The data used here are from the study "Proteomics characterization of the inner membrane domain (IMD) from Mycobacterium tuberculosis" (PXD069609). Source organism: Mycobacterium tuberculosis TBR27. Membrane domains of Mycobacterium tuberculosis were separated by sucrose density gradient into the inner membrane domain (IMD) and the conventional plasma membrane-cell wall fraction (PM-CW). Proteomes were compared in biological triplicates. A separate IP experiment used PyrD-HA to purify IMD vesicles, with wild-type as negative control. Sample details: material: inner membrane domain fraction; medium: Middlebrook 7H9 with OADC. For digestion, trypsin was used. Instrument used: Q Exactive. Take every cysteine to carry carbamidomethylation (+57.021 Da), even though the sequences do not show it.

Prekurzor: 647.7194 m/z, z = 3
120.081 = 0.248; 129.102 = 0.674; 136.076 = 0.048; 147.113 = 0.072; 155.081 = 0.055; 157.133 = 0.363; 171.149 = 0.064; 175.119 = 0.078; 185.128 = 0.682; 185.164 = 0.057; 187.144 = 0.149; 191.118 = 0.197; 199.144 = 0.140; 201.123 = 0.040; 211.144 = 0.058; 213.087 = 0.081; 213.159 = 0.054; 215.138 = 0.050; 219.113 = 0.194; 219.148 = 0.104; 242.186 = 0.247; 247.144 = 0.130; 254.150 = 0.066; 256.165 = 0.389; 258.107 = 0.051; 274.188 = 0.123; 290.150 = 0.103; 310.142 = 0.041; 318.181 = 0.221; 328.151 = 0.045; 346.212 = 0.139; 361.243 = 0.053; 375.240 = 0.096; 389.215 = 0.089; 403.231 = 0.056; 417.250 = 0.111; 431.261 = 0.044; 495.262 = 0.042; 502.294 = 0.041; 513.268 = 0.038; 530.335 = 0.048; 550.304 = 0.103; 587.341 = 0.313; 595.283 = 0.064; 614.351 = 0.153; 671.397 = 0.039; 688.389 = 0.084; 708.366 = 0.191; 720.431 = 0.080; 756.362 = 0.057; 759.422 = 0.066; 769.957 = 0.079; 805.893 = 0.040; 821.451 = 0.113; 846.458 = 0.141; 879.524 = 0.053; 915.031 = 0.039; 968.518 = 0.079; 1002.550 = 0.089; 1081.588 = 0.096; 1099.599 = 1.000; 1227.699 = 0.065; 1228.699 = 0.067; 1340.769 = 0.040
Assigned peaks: y1 +K at 147.113; y3 +TL at 361.243; y5 +PE at 587.341; y6 +T at 688.389; y7 +A at 759.422; y8 +S at 846.458; y10 +GV at 1002.550; y11 +P at 1099.599; y11 2+ at 550.304; y12 +K at 1227.699; y12 2+ at 614.351; y13 +L at 1340.769; y14 2+ +V at 720.431; y15 2+ +V at 769.957; b2 +LA at 185.128; b3 +A at 256.165; b4 +F at 403.231; b5 +V at 502.294; y1-H2O at 129.102; y2-H2O at 242.186; y11-H2O at 1081.588; a2 at 157.133; a4 at 375.240; int(PG) at 155.081; int(VV-CO) at 171.149; int(VL-CO) at 185.164; int(TL-CO) at 187.144; int(AF-CO) at 191.118; int(VV) at 199.144; int(VL) at 213.159; int(TL) at 215.138; int(AF) at 219.113; int(FV-CO) at 219.148; int(FV) at 247.144; int(PGV) at 254.150; int(AAF) at 290.150; int(TPE-H2O) at 310.142; int(AFV) at 318.181; int(TPE) at 328.151; int(FVV) at 346.212; int(AAFV) at 389.215; int(AFVV) at 417.250; int(PGVSAT) at 513.268; Imm-F at 120.081; y12 isotope at 1228.699
Peptide call: LAAFVVLKPGVSATPETLK, confident
Chemical formula: C91H153N21O25 | Theoretical neutral mass: 1940.1346 Da | Precursor error: +0.9 ppm | Share of listed intensity explained: 85% | Cleavages seen: 14 of 18 | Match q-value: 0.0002 | Precursor neutral mass: 1940.136 Da